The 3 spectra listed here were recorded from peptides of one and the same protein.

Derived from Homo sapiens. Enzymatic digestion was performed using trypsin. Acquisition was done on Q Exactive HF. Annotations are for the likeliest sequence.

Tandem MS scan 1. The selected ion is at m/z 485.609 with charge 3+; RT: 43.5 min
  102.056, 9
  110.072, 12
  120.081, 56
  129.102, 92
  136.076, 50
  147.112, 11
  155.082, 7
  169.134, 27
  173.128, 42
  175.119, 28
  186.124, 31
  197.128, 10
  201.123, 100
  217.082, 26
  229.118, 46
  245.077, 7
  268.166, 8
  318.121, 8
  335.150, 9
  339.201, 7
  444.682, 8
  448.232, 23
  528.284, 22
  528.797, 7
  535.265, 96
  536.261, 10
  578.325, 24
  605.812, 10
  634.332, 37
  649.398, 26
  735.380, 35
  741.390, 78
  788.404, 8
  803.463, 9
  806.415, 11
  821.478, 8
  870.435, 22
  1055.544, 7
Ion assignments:
* 175.119 = y1 +R
* 335.150 = y2 +C(cam)
* 448.232 = y3 +L
* 535.265 = y4 +S
* 634.332 = y5 +V
* 735.380 = y6 +T
* 806.415 = y7 +A
* 186.124 = b2 +GK
* 649.398 = b7
* 821.478 = b9 +AT
* 318.121 = y2-NH3
* 788.404 = y7-H2O
* 528.284 = y10-H2O++
* 803.463 = b9-H2O
* 268.166 = int. PGL
* 339.201 = int. PGLA
Proposed sequence: GKPVPGLATVSLC(cam)R 0.99

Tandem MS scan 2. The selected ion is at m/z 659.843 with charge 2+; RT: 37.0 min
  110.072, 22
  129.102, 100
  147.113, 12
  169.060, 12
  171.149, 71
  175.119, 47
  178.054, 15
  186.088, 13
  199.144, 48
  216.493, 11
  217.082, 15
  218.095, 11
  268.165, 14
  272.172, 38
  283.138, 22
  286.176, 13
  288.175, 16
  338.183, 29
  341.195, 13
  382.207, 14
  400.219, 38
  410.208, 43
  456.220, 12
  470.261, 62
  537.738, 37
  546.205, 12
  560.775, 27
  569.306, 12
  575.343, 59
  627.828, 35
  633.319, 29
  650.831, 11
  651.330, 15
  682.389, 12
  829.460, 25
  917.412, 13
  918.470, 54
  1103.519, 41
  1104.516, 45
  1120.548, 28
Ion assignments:
* 175.119 = y1 +R
* 272.172 = y2 +P
* 575.343 = y4 +FR
* 410.208 = y6++ +EN(deam)
* 1120.548 = y9 +SVD
* 560.775 = y9++
* 199.144 = b2 +VV
* 286.176 = b3 +S
* 917.412 = y7-NH3
* 1103.519 = y9-NH3
* 268.165 = b3-H2O
* 171.149 = a2
* 650.831 = p-H2O++
* 651.330 = p-NH3++
* 1104.516 = y9-NH3 iso1
Proposed sequence: VVSVDEN(deam)FRPR 0.99

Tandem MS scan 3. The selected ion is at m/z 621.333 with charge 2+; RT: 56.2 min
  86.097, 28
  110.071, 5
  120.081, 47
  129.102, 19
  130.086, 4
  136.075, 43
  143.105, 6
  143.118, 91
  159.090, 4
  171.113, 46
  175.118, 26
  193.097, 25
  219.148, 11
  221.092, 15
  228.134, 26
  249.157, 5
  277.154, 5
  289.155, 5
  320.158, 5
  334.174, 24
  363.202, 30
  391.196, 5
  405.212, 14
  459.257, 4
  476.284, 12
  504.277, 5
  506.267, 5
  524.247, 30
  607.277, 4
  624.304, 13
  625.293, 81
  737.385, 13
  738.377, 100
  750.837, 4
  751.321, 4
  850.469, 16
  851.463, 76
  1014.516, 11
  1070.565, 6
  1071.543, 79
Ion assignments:
* 175.118 = y1 +R
* 524.247 = y4 +GYQ(deam)
* 625.293 = y5 +T
* 738.377 = y6 +I
* 851.463 = y7 +L
* 1014.516 = y8 +Y
* 1071.543 = y9 +G
* 171.113 = b2 +AV
* 228.134 = b3 +G
* 391.196 = b4 +Y
* 504.277 = b5 +L
* 607.277 = y5-H2O
* 143.118 = a2
* 363.202 = a4
* 476.284 = a5
* 193.097 = int. GY-CO
* 221.092 = int. GY
* 249.157 = int. YL-CO
* 277.154 = int. YL
* 320.158 = int. VGY
* 334.174 = int. GYL
* 86.097 = L/I immonium
* 136.075 = Y immonium
Proposed sequence: AVGYLITGYQ(deam)R 0.95

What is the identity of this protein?
Pregnancy zone protein (PZP, P20742).

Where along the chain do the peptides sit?
VVSVDENFRPR (147-157), GKPVPGLATVSLCR (256-269), AVGYLITGYQR (1010-1020).

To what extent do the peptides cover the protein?
36 of its 1482 residues (2%).